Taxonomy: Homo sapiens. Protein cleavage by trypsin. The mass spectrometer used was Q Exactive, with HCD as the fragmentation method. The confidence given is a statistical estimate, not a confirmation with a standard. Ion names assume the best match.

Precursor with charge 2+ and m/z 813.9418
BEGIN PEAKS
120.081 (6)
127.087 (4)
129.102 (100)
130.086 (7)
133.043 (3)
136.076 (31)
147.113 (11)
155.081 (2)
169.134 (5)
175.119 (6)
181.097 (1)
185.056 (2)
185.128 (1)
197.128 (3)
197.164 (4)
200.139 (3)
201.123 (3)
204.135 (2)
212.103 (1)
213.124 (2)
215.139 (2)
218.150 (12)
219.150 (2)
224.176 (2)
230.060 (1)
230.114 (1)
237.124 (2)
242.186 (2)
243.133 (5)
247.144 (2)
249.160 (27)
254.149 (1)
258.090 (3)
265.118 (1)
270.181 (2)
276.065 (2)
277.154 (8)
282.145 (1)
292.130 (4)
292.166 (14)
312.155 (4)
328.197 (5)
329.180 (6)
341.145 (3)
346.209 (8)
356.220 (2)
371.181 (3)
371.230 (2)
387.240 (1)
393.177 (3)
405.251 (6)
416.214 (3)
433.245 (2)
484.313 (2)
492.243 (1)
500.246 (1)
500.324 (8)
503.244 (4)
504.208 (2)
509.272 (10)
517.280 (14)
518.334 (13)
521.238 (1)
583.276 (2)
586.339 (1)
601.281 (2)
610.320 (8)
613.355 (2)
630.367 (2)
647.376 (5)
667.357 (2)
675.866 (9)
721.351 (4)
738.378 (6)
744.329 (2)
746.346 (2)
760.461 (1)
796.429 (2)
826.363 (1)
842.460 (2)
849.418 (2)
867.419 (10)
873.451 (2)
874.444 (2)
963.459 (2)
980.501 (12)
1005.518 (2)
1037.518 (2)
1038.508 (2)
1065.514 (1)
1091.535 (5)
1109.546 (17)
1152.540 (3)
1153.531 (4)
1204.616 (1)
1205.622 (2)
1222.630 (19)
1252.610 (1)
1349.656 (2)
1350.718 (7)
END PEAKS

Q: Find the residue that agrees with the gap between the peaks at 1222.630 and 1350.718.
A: A residue mass of 128.095, that of lysine (K), matches the observed gap of 128.088.

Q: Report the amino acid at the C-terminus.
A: Lysine, written K.

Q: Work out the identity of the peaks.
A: y1 at 147.11, y2 at 218.15, y3 at 346.21, y4 at 509.27, y5 at 610.32, y6 at 738.38, y7 at 867.42, y8 at 980.50, y9 at 1109.55, y10 at 1222.63, y11 at 1350.72, y11 2+ at 675.87, b2 at 277.15, b3 at 405.25, b4 at 518.33, b5 at 647.38, b6 at 760.46, y1-H2O at 129.10, y1-NH3 at 130.09, y2-H2O at 200.14, y2-NH3 at 201.12, y3-H2O at 328.20, y3-NH3 at 329.18, y4-NH3 at 492.24, y6-NH3 at 721.35, y9-H2O at 1091.54, y10-H2O at 1204.62, y11-NH3 2+ at 667.36, b3-H2O at 387.24, b4-H2O at 500.32, a2 at 249.16, int QT-H2O at 212.10, int LE-CO at 215.14, int QT at 230.11, int TY-CO at 237.12, int KL at 242.19, int LE at 243.13, int TY at 265.12, int YQ at 292.13, int YK at 292.17, int LEL at 356.22, int KLE at 371.23, int QTY at 393.18, int KLEL at 484.31, int QTYQ at 521.24, imm(Y) at 136.08, y2 M+1 at 219.15

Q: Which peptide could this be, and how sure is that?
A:
1) LYKLELEQTYQAK [near certain]

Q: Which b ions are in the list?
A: b2, b3, b4, b5 and b6.